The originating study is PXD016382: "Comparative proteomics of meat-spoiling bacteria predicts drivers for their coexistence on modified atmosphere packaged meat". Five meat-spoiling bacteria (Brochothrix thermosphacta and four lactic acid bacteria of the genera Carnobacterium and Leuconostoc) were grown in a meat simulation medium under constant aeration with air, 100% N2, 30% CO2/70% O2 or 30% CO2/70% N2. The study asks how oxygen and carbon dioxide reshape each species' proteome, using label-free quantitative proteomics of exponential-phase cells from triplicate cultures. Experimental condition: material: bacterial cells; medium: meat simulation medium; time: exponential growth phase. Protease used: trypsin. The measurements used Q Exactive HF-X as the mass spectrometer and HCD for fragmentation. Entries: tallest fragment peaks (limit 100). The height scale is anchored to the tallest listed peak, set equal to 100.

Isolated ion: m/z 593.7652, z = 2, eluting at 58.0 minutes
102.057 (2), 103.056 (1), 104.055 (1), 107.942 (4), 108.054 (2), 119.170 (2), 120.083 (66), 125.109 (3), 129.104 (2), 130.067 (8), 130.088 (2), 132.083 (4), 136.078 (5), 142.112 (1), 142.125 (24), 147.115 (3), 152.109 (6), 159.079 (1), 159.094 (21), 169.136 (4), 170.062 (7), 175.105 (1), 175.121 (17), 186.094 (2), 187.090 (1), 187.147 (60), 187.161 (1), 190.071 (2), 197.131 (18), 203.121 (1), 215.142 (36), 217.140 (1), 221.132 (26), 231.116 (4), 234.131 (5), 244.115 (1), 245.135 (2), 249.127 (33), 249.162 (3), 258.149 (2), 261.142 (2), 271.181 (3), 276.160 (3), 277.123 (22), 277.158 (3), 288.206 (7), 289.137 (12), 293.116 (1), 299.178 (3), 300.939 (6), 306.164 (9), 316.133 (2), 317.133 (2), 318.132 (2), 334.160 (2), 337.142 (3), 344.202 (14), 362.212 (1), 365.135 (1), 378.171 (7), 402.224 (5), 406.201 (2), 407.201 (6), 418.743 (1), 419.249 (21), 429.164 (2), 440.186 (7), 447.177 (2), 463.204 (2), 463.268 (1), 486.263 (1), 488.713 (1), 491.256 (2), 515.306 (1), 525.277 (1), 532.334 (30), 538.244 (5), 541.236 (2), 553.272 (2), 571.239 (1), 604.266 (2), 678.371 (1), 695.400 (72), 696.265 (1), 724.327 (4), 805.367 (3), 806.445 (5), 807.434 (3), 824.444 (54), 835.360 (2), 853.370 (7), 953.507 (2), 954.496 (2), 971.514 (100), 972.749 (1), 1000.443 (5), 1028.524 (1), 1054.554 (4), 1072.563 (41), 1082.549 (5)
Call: WFEWMMEK [confident, 99%]
Modified residues: none; Molecular formula: C57H75N11O13S2; Mass error: +14.4 ppm; Matched intensity: 16%; Bonds covered: 7 of 7; Order not shown by the fragments: none
Identified fragments: 102.057 (immonium E) | 104.055 (immonium M) | 120.083 (immonium F) | 129.104 (y1-H2O) | 130.088 (y1-NH3) | 147.115 (y1) | 159.094 (immonium W) | 258.149 (y2-H2O) | 276.160 (y2) | 306.164 (a2) | 334.160 (b2) | 407.201 (y3) | 463.204 (b3) | 538.244 (y4) | 724.327 (y5) | 835.360 (y6-H2O) | 853.370 (y6) | 1000.443 (y7)
Apparently also in the isolation window: ITFEYIMLR [z=2] - 175.121 (y1) | 215.142 (b2) | 288.206 (y2) | 362.212 (b3) | 419.249 (y3) | 491.256 (b4) | 532.334 (y4) | 695.400 (y5) | 824.444 (y6) | 971.514 (y7) | 1072.563 (y8)